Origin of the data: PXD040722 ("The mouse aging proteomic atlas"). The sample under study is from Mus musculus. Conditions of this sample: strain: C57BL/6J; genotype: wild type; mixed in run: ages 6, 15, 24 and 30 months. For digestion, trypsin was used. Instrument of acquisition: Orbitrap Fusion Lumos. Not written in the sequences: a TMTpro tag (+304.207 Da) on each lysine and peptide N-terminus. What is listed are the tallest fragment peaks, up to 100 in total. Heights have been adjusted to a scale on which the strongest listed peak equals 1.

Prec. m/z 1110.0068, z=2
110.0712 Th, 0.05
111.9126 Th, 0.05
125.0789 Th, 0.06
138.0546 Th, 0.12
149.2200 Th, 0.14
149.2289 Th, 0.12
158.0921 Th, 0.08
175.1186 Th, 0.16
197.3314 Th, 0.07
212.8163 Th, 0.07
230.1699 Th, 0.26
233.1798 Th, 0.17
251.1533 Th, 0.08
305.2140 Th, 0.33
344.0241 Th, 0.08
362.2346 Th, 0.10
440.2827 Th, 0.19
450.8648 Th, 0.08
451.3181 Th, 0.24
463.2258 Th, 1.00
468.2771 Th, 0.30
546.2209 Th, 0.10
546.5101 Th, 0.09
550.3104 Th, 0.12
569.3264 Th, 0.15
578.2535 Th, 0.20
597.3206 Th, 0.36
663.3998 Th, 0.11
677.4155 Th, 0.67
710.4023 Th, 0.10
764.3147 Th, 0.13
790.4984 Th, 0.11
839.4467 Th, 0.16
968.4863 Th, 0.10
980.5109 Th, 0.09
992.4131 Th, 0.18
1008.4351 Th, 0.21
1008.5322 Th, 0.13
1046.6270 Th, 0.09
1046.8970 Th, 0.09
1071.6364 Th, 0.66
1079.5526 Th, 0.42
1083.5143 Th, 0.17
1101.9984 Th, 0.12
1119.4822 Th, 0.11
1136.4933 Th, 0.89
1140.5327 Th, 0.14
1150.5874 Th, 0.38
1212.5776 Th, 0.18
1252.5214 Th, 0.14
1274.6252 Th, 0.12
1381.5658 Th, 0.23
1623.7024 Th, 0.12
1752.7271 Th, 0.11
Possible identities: {"YELEEDGAPFGEDSNSR": "99%"}
Mods: only the fixed ones; Theoretical neutral mass: 2217.9987 Da; Bonds covered: 12 of 16; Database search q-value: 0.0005; From protein: Nardilysin (Nrdc, Q8BHG1); Residues: 1104-1120; Species: Mus musculus
Fragment matches: [(158.0921, "y1-NH3"), (175.1186, "y1"), (305.2140, "cleaved tag"), (440.2827, "a1"), (463.2258, "y4"), (468.2771, "b1"), (546.2209, "PFGED internal"), (569.3264, "a2"), (578.2535, "y5"), (597.3206, "b2"), (710.4023, "b3"), (764.3147, "y7"), (839.4467, "b4"), (968.4863, "b5"), (1008.4351, "y9"), (1083.5143, "b6"), (1136.4933, "y11"), (1140.5327, "b7")]